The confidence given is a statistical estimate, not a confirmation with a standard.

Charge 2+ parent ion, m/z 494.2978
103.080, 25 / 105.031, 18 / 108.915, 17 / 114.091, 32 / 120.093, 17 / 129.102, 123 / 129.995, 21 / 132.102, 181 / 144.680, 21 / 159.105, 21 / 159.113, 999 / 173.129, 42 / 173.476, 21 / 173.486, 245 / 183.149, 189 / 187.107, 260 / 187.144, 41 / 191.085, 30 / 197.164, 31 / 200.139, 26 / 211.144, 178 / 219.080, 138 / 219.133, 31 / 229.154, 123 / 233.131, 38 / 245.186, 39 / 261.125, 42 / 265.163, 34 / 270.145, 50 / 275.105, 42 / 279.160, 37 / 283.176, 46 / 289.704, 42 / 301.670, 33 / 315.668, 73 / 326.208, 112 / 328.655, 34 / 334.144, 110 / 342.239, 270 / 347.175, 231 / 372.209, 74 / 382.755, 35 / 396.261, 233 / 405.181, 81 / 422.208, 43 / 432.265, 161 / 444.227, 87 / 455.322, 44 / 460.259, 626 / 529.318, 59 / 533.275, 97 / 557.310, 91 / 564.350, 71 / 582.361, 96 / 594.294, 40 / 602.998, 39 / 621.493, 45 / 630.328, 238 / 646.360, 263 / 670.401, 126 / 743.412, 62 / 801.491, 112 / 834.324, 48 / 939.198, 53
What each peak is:
132.102 → y(1)+ +L
245.186 → y(2)+ +L
342.239 → y(3)+ +P
455.322 → y(4)+ +I
801.491 → y(7)+ +M(ox)AK
187.107 → b(2)+ +SV
334.144 → b(3)+ +M(ox)
405.181 → b(4)+ +A
533.275 → b(5)+ +K
646.360 → b(6)+ +I
743.412 → b(7)+ +P
372.209 → b(7)++
114.091 → y(1)-H2O+
270.145 → b(3)-CH4SO+
582.361 → b(6)-CH4SO+
159.113 → a(2)+
347.175 → internal M(ox)AK
460.259 → internal M(ox)AKI
Top candidate: SVM(ox)AKIPLL (0.99)
Molecular formula: C45H82N10O12S; Share of listed intensity explained: 53%; Backbone bonds with an ion: 7 of 8; Precursor neutral mass: 986.581 Da

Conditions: The sample analysed here came from Homo sapiens. Sample conditions: run type: fraction series; strain: SK-N-MC expressing HLA-A*02:01; material: cells; health: Ewing sarcoma; treatment: untreated; extract: HLA class I peptides (bb7.2 immunoprecipitation); fraction: 10. Was there a digestion step? No, the peptides were measured without protease treatment. The measurements were made on Orbitrap Fusion.